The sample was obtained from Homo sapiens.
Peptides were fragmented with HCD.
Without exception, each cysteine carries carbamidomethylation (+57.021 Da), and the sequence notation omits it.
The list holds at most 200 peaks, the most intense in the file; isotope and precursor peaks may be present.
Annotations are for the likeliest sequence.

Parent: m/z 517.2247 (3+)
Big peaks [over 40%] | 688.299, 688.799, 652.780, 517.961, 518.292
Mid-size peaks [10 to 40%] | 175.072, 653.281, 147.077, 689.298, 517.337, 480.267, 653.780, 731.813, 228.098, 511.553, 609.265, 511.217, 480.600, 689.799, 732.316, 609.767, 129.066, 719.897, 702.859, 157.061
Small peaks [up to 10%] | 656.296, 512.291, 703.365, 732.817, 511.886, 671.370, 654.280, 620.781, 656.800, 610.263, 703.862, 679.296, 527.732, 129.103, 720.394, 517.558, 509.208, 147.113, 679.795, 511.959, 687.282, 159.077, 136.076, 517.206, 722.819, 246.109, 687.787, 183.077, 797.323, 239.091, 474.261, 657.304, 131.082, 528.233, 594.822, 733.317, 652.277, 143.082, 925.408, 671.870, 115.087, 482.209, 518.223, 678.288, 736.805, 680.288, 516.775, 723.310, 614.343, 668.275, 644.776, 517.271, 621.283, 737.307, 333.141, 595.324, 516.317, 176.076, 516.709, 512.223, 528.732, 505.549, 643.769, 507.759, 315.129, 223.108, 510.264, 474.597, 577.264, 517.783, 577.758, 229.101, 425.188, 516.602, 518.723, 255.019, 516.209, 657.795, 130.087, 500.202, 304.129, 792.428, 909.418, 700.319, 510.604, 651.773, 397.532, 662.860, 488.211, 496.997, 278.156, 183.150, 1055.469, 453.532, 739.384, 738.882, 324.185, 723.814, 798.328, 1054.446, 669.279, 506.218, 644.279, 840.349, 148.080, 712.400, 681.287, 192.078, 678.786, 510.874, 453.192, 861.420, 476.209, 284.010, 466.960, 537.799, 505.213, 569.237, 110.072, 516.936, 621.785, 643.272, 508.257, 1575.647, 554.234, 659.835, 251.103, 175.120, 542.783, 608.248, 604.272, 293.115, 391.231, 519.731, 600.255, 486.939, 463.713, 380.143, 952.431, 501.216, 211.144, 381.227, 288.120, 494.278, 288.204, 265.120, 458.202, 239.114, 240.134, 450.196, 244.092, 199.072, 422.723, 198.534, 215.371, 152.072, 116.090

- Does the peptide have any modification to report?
  Yes, it has oxidation on M11.

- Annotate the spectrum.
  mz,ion
147.113,y1
278.156,y2
425.188,y3
554.234,y4
668.275,y5
797.323,y6
925.408,y7
1054.446,y8
527.732,y8++
609.265,y9++
652.780,y10++
688.299,y11++
731.813,y12++
488.211,y12+++
175.072,b2
246.109,b3
333.141,b4
129.103,y1-H2O
130.087,y1-NH3
733.317,y6-CH4SO
861.420,y7-CH4SO
577.264,y9-CH4SO++
600.255,y9-H2O++
620.781,y10-CH4SO++
643.769,y10-H2O++
656.296,y11-CH4SO++
679.296,y11-H2O++
723.310,y12-NH3++
157.061,b2-H2O
228.098,b3-H2O
315.129,b4-H2O
147.077,a2
511.217,precursor-H2O+++
131.082,internal-SA-CO
159.077,internal-SA
223.108,internal-SY-CO
244.092,internal-EN
251.103,internal-SY
265.120,internal-YE-CO
293.115,internal-YE
380.143,internal-SYE
136.076,imm(Y)
148.080,a2 iso1
176.076,b2 iso1
229.101,b3-H2O iso1
511.553,precursor-H2O+++ iso1
511.886,precursor-H2O+++ iso2
512.223,precursor-H2O+++ iso3
528.233,y8++ iso1
528.732,y8++ iso2
609.767,y9++ iso1
610.263,y9++ iso2
621.283,y10-CH4SO++ iso1
621.785,y10-CH4SO++ iso2
653.281,y10++ iso1
653.780,y10++ iso2
654.280,y10++ iso3
656.800,y11-CH4SO++ iso1
657.304,y11-CH4SO++ iso2
669.279,y5 iso1
679.795,y11-H2O++ iso1
688.799,y11++ iso1
689.298,y11++ iso2
689.799,y11++ iso3
723.814,y12-NH3++ iso1
732.316,y12++ iso1
732.817,y12++ iso2
798.328,y6 iso1

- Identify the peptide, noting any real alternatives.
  {"SSASYEKENEM[+15.9949]MK": "90%", "SSASYEKENEMM[+15.9949]K": "10%"}